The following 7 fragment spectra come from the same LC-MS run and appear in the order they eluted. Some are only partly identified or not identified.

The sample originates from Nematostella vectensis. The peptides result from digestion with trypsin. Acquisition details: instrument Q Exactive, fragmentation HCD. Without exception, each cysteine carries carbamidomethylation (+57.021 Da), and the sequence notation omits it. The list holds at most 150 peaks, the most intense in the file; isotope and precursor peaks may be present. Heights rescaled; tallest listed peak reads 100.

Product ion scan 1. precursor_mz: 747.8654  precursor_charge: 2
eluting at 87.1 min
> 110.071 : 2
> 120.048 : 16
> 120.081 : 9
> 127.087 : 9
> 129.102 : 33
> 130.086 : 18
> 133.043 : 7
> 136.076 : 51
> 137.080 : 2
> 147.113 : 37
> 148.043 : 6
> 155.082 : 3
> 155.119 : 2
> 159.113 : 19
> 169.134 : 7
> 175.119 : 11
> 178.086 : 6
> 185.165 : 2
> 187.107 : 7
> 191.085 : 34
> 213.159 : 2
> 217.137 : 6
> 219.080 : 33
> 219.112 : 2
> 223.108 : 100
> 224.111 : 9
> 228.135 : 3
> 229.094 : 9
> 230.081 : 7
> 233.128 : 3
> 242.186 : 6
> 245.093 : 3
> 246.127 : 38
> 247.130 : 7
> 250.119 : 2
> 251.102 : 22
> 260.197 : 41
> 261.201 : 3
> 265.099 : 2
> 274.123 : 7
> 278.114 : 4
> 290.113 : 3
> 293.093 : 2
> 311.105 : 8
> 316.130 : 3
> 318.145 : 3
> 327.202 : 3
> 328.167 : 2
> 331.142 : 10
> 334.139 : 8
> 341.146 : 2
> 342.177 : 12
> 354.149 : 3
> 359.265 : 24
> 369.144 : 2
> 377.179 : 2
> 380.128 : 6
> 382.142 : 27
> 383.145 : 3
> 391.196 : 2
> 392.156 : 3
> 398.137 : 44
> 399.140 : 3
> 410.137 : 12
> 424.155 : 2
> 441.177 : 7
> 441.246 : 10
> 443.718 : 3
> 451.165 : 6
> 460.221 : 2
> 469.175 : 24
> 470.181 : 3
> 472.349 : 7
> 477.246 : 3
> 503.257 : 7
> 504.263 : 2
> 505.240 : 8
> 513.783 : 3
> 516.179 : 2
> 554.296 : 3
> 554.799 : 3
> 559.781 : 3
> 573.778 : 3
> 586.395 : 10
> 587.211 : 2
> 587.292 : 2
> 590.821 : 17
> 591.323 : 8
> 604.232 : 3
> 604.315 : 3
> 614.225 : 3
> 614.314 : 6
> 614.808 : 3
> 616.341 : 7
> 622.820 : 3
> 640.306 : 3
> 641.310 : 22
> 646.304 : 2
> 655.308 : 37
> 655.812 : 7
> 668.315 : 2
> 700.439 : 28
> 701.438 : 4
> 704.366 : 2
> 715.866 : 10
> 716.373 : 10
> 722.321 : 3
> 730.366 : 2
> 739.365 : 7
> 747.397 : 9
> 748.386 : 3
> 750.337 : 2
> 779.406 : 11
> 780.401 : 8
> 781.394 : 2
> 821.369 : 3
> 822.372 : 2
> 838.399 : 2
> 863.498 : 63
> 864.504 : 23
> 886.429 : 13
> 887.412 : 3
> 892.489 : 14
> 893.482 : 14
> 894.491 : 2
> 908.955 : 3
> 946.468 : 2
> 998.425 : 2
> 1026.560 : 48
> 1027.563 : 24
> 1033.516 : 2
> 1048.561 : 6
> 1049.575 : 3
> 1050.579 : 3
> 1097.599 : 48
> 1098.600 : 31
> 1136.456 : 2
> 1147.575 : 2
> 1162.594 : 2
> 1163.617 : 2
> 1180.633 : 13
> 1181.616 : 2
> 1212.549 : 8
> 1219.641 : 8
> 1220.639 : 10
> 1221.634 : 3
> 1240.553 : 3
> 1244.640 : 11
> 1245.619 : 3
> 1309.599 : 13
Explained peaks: 129.102 y1-H2O, 130.086 y1-NH3, 136.076 immonium Y, 137.080 immonium Y isotope, 147.113 y1, 185.165 internal LV-CO, 191.085 internal M[+15.9949]A-CO, 213.159 internal LV, 219.080 internal M[+15.9949]A, 223.108 a2, 224.111 a2 isotope, 228.135 internal NL, 229.094 internal NN, 242.186 y2-H2O, 250.119 internal YN-CO, 251.102 b2, 260.197 y2, 261.201 y2 isotope, 278.114 internal YN, 311.105 internal YM[+15.9949], 327.202 internal NLV, 334.139 b3-CH4SO, 342.177 internal NNL, 359.265 y3, 380.128 b3-H2O, 382.142 internal YM[+15.9949]A, 383.145 internal YM[+15.9949]A isotope, 392.156 internal YNN, 398.137 b3, 399.140 b3 isotope, 441.177 a4, 441.246 internal NNLV, 451.165 b4-H2O, 469.175 b4, 470.181 b4 isotope, 472.349 y4, 505.240 internal YNNL, 513.783 y8 2+, 586.395 y5, 590.821 y10-CH4SO 2+, 591.323 y10-CH4SO 2+ isotope, 614.225 b5-H2O, 622.820 y10 2+, 700.439 y6, 701.438 y6 isotope, 715.866 parent-CH4SO 2+, 716.373 parent-CH4SO 2+ isotope, 863.498 y7, 864.504 y7 isotope, 1026.560 y8, 1027.563 y8 isotope, 1097.599 y9, 1098.600 y9 isotope, 1180.633 y10-CH4SO, 1244.640 y10
Top hit: SYM[+15.9949]AYYNNLVLK
How sure: 99%
Close rivals: none
Calculated mass: 1493.7225 Da
Bond coverage: 10 of 11
Protein match: Vitellogenin (NEMVEDRAFT_v1g205229, A7S177)
Neutral mass: 1493.716 Da
Peptide ends: one end was not made by the enzyme

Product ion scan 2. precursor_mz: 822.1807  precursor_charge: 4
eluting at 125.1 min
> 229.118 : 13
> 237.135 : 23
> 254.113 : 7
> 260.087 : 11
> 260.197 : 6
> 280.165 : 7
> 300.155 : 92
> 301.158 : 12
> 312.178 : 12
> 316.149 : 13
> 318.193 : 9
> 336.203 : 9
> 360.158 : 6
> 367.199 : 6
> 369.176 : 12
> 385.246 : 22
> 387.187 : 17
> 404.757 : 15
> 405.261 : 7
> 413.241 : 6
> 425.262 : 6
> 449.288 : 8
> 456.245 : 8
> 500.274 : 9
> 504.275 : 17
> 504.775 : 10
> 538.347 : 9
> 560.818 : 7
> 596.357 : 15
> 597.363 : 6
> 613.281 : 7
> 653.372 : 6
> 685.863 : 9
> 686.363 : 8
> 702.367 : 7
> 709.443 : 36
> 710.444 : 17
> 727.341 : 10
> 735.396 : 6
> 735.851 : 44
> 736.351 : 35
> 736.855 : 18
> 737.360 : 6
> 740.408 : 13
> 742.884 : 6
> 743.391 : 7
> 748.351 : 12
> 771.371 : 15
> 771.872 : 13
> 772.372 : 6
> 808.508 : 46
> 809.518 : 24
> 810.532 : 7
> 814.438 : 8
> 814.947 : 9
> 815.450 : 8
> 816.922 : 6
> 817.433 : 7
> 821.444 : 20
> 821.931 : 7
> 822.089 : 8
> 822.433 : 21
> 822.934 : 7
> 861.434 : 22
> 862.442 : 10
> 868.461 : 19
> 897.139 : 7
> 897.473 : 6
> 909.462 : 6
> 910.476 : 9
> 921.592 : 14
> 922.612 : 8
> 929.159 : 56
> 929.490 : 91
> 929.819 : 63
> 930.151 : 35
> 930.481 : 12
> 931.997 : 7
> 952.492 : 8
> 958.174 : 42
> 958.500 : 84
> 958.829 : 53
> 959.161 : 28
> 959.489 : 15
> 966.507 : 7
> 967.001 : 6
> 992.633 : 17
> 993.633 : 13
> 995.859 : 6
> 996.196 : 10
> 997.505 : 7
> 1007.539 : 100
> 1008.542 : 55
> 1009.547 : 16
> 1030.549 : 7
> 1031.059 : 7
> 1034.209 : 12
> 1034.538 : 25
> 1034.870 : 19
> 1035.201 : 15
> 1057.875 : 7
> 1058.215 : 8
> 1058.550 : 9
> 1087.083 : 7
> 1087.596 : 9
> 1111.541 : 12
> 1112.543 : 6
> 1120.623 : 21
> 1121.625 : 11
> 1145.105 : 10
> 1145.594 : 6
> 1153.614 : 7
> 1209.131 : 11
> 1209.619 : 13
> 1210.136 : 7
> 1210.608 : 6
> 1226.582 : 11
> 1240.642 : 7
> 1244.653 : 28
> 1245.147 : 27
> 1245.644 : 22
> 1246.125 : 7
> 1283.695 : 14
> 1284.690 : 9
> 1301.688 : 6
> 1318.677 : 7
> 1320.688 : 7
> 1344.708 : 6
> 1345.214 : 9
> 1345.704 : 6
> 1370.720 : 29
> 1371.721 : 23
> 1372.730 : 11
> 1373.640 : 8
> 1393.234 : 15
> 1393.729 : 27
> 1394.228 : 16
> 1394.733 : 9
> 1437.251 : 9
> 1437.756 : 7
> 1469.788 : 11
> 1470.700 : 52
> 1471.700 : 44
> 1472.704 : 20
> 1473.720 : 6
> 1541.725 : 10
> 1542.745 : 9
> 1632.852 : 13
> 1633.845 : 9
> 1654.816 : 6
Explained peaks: 229.118 internal DI, 260.197 y2, 300.155 b3, 301.158 b3 isotope, 316.149 internal DIS, 369.176 internal KEE-H2O, 385.246 a4, 387.187 internal KEE, 413.241 b4, 456.245 internal PTKE, 500.274 b5, 504.275 y8 2+, 504.775 y8 2+ isotope, 560.818 y9 2+, 613.281 internal PSIAED, 685.863 y11 2+, 686.363 y11 2+ isotope, 735.396 y12 2+, 748.351 internal PTKEEY, 816.922 y13 2+, 817.433 parent-H2O 4+, 821.931 parent 4+, 868.461 b9, 910.476 y7, 929.159 y24 3+, 929.490 y24 3+ isotope, 929.819 y24 3+ 2nd isotope, 930.151 y24 3+ 3rd isotope, 958.174 y25 3+, 966.507 y16 2+, 967.001 y16 2+ isotope, 995.859 y26 3+, 996.196 y26 3+ isotope, 997.505 b10, 1007.539 y8, 1008.542 y8 isotope, 1009.547 y8 2nd isotope, 1030.549 y17 2+, 1031.059 y17 2+ isotope, 1034.209 y27 3+, 1034.538 y27 3+ isotope, 1034.870 y27 3+ 2nd isotope, 1035.201 y27 3+ 3rd isotope, 1057.875 y28 3+, 1058.215 y28 3+ isotope, 1058.550 y28 3+ 2nd isotope, 1087.083 y18 2+, 1120.623 y9, 1121.625 y9 isotope, 1209.131 y20 2+, 1244.653 y21 2+, 1245.147 y21 2+ isotope, 1245.644 y21 2+ 2nd isotope, 1283.695 y10, 1284.690 y10 isotope, 1344.708 y23 2+, 1345.214 y23 2+ isotope, 1370.720 y11, 1371.721 y11 isotope, 1372.730 y11 2nd isotope, 1393.234 y24 2+, 1393.729 y24 2+ isotope, 1394.228 y24 2+ 2nd isotope, 1394.733 y24 2+ 3rd isotope, 1469.788 y12, 1632.852 y13, 1633.845 y13 isotope
Top hit: LADISPSIAEDLKEAVYVSYLPTKEEYIK as its M+1 isotope
How sure: 99%
Close rivals: none
Calculated mass: 3283.7115 Da
Bond coverage: 20 of 28
Neutral mass: 3284.694 Da (M+1 peak)

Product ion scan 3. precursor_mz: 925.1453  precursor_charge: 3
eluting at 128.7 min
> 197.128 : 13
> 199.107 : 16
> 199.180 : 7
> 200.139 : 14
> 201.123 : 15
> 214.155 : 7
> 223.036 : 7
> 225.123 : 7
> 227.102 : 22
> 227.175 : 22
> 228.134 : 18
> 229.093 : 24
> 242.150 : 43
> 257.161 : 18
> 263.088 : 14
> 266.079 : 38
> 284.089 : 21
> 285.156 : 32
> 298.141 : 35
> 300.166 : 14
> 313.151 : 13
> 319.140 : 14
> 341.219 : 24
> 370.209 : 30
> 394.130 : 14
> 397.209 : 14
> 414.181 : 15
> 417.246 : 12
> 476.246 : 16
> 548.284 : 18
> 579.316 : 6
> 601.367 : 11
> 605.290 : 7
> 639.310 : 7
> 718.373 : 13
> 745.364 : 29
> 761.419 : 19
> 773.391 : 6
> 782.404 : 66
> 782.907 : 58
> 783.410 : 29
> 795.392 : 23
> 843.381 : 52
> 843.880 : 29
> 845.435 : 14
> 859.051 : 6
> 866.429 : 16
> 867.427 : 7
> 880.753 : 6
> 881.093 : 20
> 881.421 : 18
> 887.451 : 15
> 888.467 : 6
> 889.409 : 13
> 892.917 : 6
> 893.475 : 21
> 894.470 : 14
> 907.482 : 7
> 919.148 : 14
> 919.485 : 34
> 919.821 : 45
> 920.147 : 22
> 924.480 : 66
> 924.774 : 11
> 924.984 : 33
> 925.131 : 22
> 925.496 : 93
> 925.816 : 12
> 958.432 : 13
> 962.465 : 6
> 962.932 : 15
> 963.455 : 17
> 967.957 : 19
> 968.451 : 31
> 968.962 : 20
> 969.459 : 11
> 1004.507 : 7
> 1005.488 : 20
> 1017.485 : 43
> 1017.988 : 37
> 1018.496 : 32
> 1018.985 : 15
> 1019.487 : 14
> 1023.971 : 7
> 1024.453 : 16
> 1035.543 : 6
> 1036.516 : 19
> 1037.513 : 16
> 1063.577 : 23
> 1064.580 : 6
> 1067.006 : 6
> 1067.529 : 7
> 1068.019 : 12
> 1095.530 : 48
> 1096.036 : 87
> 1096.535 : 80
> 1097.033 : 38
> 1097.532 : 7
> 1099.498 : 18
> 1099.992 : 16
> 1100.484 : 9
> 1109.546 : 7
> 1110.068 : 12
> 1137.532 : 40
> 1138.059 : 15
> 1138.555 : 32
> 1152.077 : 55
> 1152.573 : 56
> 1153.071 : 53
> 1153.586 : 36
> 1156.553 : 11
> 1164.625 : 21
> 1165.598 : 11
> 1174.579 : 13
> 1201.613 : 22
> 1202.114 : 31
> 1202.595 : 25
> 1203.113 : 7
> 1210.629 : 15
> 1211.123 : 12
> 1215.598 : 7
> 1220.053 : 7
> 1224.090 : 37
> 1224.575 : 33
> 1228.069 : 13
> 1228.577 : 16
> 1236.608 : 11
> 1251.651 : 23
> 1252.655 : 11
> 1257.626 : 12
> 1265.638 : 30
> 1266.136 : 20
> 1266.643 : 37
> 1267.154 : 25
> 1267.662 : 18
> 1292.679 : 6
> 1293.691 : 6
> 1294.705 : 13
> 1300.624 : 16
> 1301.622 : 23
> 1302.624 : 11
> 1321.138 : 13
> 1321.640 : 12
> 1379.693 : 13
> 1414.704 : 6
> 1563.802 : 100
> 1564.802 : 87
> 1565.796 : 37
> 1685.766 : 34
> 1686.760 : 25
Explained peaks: 341.219 b3, 476.246 y5, 601.367 b5, 605.290 y6, 718.373 y7, 962.465 y9-NH3, 1036.516 y10, 1037.513 y10 isotope, 1137.532 y11, 1215.598 y22 2+, 1300.624 y12, 1301.622 y12 isotope, 1302.624 y12 2nd isotope
Top hit: VLQIFTNQPGMQLYTGNFLEGNTGK as its M+3 isotope
How sure: 50%
Close rivals: something else (confidence 50%)
Neutral mass: 2772.414 Da (M+3 peak)

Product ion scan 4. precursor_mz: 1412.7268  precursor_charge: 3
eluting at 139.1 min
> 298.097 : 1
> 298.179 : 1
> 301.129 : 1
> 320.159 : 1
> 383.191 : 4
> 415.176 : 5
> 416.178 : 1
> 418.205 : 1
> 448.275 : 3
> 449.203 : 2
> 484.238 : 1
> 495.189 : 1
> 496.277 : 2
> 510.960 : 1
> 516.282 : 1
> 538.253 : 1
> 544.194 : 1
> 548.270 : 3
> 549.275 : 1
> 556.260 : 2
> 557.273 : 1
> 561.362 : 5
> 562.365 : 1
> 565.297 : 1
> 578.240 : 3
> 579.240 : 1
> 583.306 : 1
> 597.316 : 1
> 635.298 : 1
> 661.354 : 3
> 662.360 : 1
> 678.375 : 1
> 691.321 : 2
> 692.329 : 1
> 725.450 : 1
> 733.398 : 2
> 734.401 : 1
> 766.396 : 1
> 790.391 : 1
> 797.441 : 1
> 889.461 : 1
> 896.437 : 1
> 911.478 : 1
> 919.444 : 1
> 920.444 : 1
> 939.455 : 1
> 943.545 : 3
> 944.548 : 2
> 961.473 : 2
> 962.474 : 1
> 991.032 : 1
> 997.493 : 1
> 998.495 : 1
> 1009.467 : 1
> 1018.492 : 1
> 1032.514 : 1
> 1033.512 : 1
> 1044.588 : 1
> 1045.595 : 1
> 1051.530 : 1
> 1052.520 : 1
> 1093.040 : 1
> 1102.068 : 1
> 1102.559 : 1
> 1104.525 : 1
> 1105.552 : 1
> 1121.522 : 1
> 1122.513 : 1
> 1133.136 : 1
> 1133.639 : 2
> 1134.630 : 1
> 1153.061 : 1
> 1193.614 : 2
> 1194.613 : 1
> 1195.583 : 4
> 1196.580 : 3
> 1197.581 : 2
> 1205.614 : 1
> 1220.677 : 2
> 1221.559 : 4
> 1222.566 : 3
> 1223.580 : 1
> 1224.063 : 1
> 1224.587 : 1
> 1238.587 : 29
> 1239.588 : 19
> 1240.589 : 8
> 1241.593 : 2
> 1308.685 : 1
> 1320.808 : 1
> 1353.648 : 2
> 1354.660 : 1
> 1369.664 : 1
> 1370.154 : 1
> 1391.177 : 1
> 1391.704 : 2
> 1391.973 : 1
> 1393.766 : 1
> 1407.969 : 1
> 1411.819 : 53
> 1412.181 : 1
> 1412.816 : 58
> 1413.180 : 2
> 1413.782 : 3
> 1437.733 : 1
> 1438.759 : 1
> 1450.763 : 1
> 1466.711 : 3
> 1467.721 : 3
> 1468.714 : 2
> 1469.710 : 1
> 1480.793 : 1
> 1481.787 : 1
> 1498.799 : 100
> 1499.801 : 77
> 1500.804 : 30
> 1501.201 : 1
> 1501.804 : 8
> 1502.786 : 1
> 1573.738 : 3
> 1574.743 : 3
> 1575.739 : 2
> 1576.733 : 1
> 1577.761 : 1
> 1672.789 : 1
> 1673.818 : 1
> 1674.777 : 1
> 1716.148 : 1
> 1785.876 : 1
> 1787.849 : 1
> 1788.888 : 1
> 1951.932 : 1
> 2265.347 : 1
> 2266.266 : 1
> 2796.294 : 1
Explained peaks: 1221.559 y9-NH3, 1222.566 y9-NH3 isotope, 1223.580 y9-NH3 2nd isotope, 1224.587 y9-NH3 3rd isotope, 1238.587 y9, 1239.588 y9 isotope, 1240.589 y9 2nd isotope, 1241.593 y9 3rd isotope, 1353.648 y10, 1354.660 y10 isotope, 1466.711 y11, 1467.721 y11 isotope, 1468.714 y11 2nd isotope, 1469.710 y11 3rd isotope, 1498.799 b27 2+, 1785.876 y14-CH4SO
Top hit: VVNKYIDQGVAELVPGVLFVDEVHM[+15.9949]LDIECFTYLHR as its M+2 isotope
How sure: 45%
Close rivals: VVNKYIDQGVAELVP[+15.9949]GVLFVDEVHMLDIECFTYLHR as its M+2 isotope (confidence 10%); something else (confidence 45%)
The site of the modification is ambiguous.
Neutral mass: 4235.159 Da (M+2 peak)

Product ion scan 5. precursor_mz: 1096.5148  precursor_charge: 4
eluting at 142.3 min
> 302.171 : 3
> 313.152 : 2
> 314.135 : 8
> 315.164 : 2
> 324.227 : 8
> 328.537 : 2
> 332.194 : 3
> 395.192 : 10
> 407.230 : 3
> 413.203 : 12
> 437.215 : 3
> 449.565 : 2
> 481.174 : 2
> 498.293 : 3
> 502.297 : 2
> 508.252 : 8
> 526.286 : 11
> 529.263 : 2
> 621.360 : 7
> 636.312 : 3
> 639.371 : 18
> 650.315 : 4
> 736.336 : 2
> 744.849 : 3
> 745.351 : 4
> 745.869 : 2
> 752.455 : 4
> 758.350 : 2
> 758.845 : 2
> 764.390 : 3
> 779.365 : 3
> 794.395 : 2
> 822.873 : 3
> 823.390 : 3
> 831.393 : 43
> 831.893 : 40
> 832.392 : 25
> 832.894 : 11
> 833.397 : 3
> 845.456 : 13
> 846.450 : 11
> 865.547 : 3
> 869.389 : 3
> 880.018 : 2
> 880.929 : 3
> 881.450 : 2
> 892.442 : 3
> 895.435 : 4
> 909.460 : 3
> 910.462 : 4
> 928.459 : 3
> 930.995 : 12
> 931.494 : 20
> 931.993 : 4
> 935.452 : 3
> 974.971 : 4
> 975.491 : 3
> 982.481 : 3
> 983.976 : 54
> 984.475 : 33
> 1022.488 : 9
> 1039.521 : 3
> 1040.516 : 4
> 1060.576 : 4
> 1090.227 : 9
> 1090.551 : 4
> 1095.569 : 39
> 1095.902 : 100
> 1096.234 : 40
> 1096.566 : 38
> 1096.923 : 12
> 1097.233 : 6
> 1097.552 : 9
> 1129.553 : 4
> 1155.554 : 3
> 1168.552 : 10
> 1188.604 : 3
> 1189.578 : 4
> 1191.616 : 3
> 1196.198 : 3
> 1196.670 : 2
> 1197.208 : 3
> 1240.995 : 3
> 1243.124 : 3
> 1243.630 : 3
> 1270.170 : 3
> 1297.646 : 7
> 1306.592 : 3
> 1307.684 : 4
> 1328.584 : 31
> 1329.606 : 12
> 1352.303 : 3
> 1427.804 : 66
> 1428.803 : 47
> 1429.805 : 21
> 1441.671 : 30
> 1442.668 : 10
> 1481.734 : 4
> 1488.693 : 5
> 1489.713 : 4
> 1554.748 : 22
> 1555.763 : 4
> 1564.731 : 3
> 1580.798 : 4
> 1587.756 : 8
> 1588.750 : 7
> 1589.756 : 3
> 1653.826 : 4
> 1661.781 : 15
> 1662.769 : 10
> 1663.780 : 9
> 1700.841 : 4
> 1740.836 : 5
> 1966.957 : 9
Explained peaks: 315.164 y3-NH3, 332.194 y3, 502.297 y5, 736.336 b13-NH3 2+, 744.849 b13 2+, 745.351 b13 2+ isotope, 764.390 y7, 794.395 b14 2+, 822.873 y15-NH3 2+, 831.393 y15 2+, 831.893 y15 2+ isotope, 832.392 y15 2+ 2nd isotope, 832.894 y15 2+ 3rd isotope, 880.929 y16 2+, 895.435 y8, 1488.693 b13, 1564.731 y14, 1587.756 b14, 1588.750 b14 isotope, 1589.756 b14 2nd isotope, 1661.781 y15, 1700.841 b15
Top hit: SPIYHLDGFNCALVIFQGDEDEVVPPNQAQMMFDAVNAK as its M+3 isotope
How sure: 80%
Close rivals: SPIYHLDGFNCALVIFQ[+0.9840]GDEDEVVPPNQAQMMFDAVNAK as its M+2 isotope (confidence 10%)
Deamidation and a 13C precursor both add about 1 Da.
Protein match: Peptidase S9 prolyl oligopeptidase catalytic domain-containing protein (NEMVEDRAFT_v1g163628, A7RWV1)
Neutral mass: 4382.030 Da (M+3 peak)

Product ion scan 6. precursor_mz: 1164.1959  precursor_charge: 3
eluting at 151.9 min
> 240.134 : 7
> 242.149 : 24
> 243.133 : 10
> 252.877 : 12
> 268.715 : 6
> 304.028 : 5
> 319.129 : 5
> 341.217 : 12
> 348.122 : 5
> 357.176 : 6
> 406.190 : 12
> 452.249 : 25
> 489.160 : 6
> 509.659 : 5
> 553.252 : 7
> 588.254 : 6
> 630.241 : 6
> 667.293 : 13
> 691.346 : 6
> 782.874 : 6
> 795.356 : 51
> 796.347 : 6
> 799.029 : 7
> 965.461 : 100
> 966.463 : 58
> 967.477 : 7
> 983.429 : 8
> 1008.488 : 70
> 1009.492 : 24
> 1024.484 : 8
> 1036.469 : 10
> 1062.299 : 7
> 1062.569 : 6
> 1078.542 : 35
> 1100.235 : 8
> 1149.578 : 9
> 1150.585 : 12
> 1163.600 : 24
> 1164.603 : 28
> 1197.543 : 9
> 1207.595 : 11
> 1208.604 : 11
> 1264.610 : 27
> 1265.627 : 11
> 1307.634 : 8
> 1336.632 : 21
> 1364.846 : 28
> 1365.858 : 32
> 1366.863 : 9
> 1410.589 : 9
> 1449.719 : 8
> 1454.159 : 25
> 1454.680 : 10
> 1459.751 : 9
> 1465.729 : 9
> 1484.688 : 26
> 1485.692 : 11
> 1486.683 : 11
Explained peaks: 240.134 b3-H2O, 242.149 internal AIG, 357.176 internal DAIG, 406.190 y3, 553.252 y4, 667.293 y5, 795.356 y6, 965.461 y8, 966.463 y8 isotope, 1078.542 y9, 1149.578 y10, 1150.585 y10 isotope, 1264.610 y11, 1410.589 b14, 1484.688 y13, 1485.692 y13 isotope, 1486.683 y13 2nd isotope
Top hit: VSAMCGMTSSDLLGVM[+15.9949]ANYGYDAIGIQNFCAR as its M+2 isotope
How sure: 50%
Close rivals: VSAMCGM[+15.9949]TSSDLLGVMANYGYDAIGIQNFCAR as its M+2 isotope (confidence 20%); VSAM[+15.9949]CGMTSSDLLGVMANYGYDAIGIQNFCAR as its M+2 isotope (confidence 15%); something else (confidence 15%)
The site of the modification is ambiguous.
Protein match: Uncharacterized protein (NEMVEDRAFT_v1g60834, A7T892)
Neutral mass: 3489.566 Da (M+2 peak)

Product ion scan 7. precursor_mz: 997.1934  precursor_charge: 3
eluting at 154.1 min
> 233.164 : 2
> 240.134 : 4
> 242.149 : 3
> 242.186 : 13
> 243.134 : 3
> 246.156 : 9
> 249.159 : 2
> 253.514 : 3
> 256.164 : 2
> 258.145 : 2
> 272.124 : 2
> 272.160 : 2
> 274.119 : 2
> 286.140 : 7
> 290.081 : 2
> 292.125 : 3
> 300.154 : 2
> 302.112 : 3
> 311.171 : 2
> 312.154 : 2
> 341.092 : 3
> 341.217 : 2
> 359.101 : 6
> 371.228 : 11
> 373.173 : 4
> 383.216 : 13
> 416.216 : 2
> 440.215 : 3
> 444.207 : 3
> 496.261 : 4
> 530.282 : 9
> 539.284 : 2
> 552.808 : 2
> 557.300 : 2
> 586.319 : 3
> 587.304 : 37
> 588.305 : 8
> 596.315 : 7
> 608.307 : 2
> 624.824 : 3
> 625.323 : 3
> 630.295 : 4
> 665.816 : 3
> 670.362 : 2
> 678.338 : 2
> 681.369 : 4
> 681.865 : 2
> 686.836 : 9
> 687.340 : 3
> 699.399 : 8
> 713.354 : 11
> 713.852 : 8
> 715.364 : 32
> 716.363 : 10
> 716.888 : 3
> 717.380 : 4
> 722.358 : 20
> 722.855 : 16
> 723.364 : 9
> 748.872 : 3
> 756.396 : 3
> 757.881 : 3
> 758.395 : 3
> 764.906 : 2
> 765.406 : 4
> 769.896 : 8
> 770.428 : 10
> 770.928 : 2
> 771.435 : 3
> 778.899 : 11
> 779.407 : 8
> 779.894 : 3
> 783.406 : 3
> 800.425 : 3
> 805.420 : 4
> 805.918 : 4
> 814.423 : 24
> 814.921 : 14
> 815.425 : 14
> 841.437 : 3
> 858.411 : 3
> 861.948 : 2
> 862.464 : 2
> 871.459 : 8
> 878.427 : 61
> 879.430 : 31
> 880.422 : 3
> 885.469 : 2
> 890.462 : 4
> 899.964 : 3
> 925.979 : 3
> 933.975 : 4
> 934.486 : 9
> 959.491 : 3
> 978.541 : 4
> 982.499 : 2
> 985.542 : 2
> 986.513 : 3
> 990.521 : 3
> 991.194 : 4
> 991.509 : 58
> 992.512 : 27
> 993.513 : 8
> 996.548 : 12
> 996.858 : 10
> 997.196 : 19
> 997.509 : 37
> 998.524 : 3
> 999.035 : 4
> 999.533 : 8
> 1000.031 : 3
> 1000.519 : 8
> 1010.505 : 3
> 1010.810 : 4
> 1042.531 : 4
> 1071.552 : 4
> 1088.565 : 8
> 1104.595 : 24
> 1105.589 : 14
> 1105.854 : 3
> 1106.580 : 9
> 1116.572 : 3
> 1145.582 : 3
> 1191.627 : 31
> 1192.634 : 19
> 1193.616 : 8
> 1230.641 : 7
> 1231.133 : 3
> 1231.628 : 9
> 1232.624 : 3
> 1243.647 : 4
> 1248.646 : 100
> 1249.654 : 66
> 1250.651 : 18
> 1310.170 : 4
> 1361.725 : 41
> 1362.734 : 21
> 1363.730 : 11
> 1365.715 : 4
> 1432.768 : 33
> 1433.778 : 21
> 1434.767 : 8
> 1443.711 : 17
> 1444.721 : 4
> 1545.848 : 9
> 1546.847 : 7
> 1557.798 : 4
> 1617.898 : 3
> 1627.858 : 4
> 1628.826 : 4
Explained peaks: 240.134 internal KE-H2O, 242.149 internal ALG, 242.186 b2, 246.156 y2, 256.164 internal ALA, 258.145 internal KE, 272.124 internal AEA, 272.160 internal TGI, 274.119 internal DW-CO, 286.140 internal GID, 302.112 internal DW, 371.228 b3, 373.173 internal ATAE, 383.216 y3, 416.216 internal KEGT, 496.261 y8 2+, 530.282 y4, 586.319 b6, 587.304 y5, 588.305 y5 isotope, 596.315 y10 2+, 624.824 y11 2+, 625.323 y11 2+ isotope, 681.369 y12 2+, 681.865 y12 2+ isotope, 686.836 b13 2+, 687.340 b13 2+ isotope, 699.399 b7, 713.354 b14-H2O 2+, 713.852 b14-H2O 2+ isotope, 715.364 y6, 716.363 y6 isotope, 716.888 y13 2+, 722.358 b14 2+, 722.855 b14 2+ isotope, 723.364 b14 2+ 2nd isotope, 769.896 b15-H2O 2+, 778.899 b15 2+, 779.407 b15 2+ isotope, 805.420 b16-H2O 2+, 805.918 b16-H2O 2+ isotope, 814.423 b8, 815.425 b8 isotope, 861.948 b17-H2O 2+, 878.427 y7, 879.430 y7 isotope, 890.462 b18-H2O 2+, 933.975 b19-H2O 2+, 934.486 b19-NH3 2+, 982.499 b9-H2O, 986.513 y19-NH3 2+, 990.521 b20-H2O 2+, 991.509 y8, 992.512 y8 isotope, 993.513 y8 2nd isotope, 996.858 parent 3+, 997.196 parent 3+ isotope, 999.533 b20 2+, 1000.031 b20 2+ isotope, 1000.519 b9, 1071.552 b10, 1104.595 y9, 1145.582 y21 2+, 1191.627 y10, 1192.634 y10 isotope, 1193.616 y22-NH3 2+, 1230.641 y23 2+, 1231.133 y23 2+ isotope, 1231.628 y11-NH3, 1232.624 y11-NH3 isotope, 1248.646 y11, 1249.654 y11 isotope, 1250.651 y11 2nd isotope, 1361.725 y12, 1362.734 y12 isotope, 1363.730 y12 2nd isotope, 1432.768 y13, 1433.778 y13 isotope, 1443.711 b14, 1444.721 b14 isotope, 1545.848 y14, 1546.847 y14 isotope
Top hit: LKEGTGIDWATAEALALGSLLYQGFHAR as its M+1 isotope
How sure: 99%
Close rivals: none
Calculated mass: 2987.5505 Da
Bond coverage: 22 of 27
Protein match: Transketolase-like pyrimidine-binding domain-containing protein (NEMVEDRAFT_v1g183837, A7RZQ9)
Neutral mass: 2988.558 Da (M+1 peak)